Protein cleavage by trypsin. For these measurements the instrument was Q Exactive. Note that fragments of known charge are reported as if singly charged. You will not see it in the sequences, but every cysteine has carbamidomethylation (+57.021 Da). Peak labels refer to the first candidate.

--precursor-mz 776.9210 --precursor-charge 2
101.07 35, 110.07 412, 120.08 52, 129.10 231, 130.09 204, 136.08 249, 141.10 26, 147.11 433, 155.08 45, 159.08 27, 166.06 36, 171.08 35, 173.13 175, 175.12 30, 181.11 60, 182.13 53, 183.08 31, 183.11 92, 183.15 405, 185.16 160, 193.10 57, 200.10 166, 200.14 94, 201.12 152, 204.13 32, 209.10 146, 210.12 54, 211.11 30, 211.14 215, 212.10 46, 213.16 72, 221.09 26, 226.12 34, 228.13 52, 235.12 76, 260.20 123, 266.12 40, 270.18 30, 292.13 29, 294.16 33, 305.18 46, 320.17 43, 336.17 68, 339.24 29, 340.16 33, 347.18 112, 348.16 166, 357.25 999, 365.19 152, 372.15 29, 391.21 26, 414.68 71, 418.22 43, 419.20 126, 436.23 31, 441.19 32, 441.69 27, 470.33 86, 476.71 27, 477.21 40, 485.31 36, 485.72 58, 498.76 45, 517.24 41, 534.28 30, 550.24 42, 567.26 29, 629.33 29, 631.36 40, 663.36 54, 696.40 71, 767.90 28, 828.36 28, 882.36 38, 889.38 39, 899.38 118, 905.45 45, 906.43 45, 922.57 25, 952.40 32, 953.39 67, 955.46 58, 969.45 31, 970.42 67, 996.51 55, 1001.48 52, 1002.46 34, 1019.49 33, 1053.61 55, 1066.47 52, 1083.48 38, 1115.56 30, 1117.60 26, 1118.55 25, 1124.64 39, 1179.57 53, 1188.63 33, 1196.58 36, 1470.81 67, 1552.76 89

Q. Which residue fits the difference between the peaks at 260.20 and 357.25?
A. A residue mass of 97.05, that of proline (P), matches the observed gap of 97.05.

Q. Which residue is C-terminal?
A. Lysine (K).

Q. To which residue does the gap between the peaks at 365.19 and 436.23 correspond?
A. With a residue mass of 71.04, alanine (A) matches the gap of 71.04.

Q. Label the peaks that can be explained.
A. 101.07 = a1, 110.07 = immonium H, 129.10 = y1-H2O, 130.09 = y1-NH3, 147.11 = y1, 181.11 = int(HA-CO), 183.15 = int(IP-CO), 200.14 = a2, 209.10 = int(HA), 210.12 = b2-H2O, 211.11 = b2-NH3, 211.14 = int(IP), 228.13 = b2, 260.20 = y2, 339.24 = y3-H2O, 347.18 = b3-H2O, 348.16 = b3-NH3, 357.25 = y3, 365.19 = b3, 414.68 = b8^2, 418.22 = b4-H2O, 419.20 = b4-NH3, 436.23 = b4, 441.19 = b9-H2O^2, 441.69 = b9-NH3^2, 470.33 = y4, 476.71 = b10-H2O^2, 477.21 = b10-NH3^2, 485.72 = b10^2, 550.24 = b5-NH3, 567.26 = b5, 631.36 = y13-CH4SO^2, 663.36 = y13^2, 882.36 = b9-NH3, 899.38 = b9, 922.57 = y10-CH4SO, 952.40 = b10-H2O, 953.39 = b10-NH3, 970.42 = b10, 1053.61 = y11-CH4SO, 1066.47 = b11-NH3, 1117.60 = y11, 1124.64 = y12-CH4SO, 1179.57 = b12-NH3, 1196.58 = b12

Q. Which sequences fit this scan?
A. QVHAMGGM(ox)AALIPIK (0.98)

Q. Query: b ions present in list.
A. b2, b3, b4, b5, b8, b9, b10 and b12.

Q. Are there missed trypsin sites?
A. No, none.